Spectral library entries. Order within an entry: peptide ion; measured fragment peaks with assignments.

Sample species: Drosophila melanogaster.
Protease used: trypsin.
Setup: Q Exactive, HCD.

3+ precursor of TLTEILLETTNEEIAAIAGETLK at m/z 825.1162
[1260.634,303]
[1147.540,504]
[1115.611,151] [b10]
[1048.479,709]
[1003.487,126]
[986.596,265] [y10]
[933.457,257]
[908.417,126]
[875.501,130]
[873.504,783] [y9]
[821.394,149]
[802.465,586] [y8]
[801.417,246]
[731.432,366] [y7]
[703.394,144]
[671.406,160] [b6]
[654.381,143]
[653.386,291] [b6-H2O]
[619.364,173]
[618.346,684] [y6]
[613.330,131]
[604.332,345]
[587.284,129]
[558.315,262] [b5]
[557.221,136]
[547.310,558] [y5]
[540.301,276] [b5-H2O]
[533.294,231]
[457.264,137] [int LTEI]
[445.229,246] [b4]
[434.225,469]
[427.218,307] [b4-H2O]
[361.244,250] [y3]
[344.181,155] [int LTE]
[333.178,167]
[326.170,156] [int LTE-H2O]
[314.171,282] [int EIA]
[298.176,147] [b3-H2O]
[260.196,158] [y2]
[244.092,160]
[243.133,187]
[231.096,215]
[227.175,191]
[227.102,193]
[215.139,465] [b2]
[201.123,223]
[201.087,586]
[199.180,199]
[187.144,592] [a2]
[185.165,163]
[185.128,144]
[175.119,169]
[173.128,128]
[173.092,342]
[159.092,672]
[147.113,437] [y1]
[136.076,636]
[130.086,220] [y1-NH3]
[130.065,141]
[129.102,401] [y1-H2O]
[120.081,1000]
[110.072,224]
[102.055,347] [E immonium]
[101.071,220]
P(correct): 0.99